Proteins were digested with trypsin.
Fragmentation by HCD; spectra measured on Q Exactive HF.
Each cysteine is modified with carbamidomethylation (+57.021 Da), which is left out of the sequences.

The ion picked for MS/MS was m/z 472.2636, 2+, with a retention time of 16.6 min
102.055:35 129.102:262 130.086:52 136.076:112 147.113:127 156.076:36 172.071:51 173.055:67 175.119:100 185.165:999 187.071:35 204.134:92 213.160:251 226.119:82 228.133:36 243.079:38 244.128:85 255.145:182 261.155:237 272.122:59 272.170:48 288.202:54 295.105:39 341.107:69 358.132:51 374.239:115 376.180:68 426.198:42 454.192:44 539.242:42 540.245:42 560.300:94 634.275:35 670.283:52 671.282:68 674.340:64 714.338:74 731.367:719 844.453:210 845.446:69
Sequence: VLGNGELNK
Conf.: near certain
Mods: none
Elemental formula: C40H70N12O14
Calculated monoisotopic mass: 942.5134 Da
Mass error: -0.8 ppm
Intensity explained: 71%
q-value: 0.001
Fragment ions: Imm-E 102.055; y1-H2O 129.102; y1-NH3 130.086; y1 147.113; GN internal 172.071; a2 185.165; GE internal 187.071; b2 213.160; LN internal 228.133; y2-NH3 244.128; y2 261.155; GNGE internal 358.132; y3 374.239; y5 560.300; y6 674.340; y7-NH3 714.338; y7 731.367; y8 844.453
Looks chimeric with: DGVMYGDGK/2 at m/z 471.21, with b2 173.055; y2 204.134; b3 272.122; y4 376.180; y5 539.242; y6 670.283